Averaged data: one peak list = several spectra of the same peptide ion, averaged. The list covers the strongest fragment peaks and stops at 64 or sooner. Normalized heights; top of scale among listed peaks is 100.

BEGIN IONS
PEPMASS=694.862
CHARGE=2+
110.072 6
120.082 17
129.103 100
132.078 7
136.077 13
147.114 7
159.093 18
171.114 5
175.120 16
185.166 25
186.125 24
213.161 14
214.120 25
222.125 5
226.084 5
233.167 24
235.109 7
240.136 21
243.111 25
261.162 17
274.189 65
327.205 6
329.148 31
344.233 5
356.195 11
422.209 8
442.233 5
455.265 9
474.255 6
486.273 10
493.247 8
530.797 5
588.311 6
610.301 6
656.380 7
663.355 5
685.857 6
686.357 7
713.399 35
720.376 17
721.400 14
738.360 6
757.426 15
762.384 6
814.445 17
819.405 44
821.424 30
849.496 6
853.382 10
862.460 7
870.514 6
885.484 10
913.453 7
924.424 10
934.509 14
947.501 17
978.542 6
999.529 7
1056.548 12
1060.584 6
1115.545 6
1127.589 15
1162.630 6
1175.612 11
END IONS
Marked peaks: y1 +R 175.120, y2 +V 274.189, y4 +PD 486.273, y6 +FE 762.384, y7 +G 819.405, y8 +K 947.501, y8(2+) 474.255, y9 +L 1060.584, y9(2+) 530.797, y10 +D 1175.612, y10(2+) 588.311, b2 +NV 214.120, b3 +D 329.148, b4 +L 442.233, b10 1115.545, a2 186.125, p-H2O(2+) 685.857, p-NH3(2+) 686.357, imm F 120.082
Sequences that fit:
1. NVDLKGFEPDVR	near certain, 99%
PTMs: none; Molecular formula: C61H97N17O20; Theoretical neutral mass: 1387.7096 Da; Bonds covered: 8 of 11; Protein match: Protein SopA (sopA, P62556); Protein positions: 287-298; Organism: Escherichia coli

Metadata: Taxon: Escherichia coli. Precursors were fragmented using HCD.